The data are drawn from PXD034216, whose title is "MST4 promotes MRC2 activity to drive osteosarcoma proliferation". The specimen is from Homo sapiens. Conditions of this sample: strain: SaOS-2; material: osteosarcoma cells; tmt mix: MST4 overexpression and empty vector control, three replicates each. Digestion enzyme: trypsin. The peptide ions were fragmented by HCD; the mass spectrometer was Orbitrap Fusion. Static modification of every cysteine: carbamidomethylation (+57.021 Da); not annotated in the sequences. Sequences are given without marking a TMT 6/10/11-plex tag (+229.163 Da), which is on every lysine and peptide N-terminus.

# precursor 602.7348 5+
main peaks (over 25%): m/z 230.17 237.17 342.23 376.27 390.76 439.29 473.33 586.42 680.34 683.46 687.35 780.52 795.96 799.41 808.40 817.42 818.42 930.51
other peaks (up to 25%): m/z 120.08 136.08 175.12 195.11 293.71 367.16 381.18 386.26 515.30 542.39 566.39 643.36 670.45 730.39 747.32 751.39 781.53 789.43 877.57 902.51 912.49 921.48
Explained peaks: 376.27 y1, 473.33 y2, 237.17 y2++, 680.34 b4, 751.39 b5, 808.40 b6, 921.48 b7, 795.96 b11++, 367.16 internal PGPD, 381.18 internal PPDA, 542.39 internal ALK, 136.08 imm. Y, 230.17 whole tag
Best candidate: SAYEAGIQALKPPDAPGPDEAPK (very likely)
Calculated mass: 3008.6427 Da | Matched intensity: 35% | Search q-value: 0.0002 | From protein: Neurabin-2 (PPP1R9B, Q96SB3) | Location: 21-43 | Protein's organism: Homo sapiens | Measured neutral mass: 3008.638 Da | Order not shown by the fragments: S1-E4, Q8-K11, P12-A21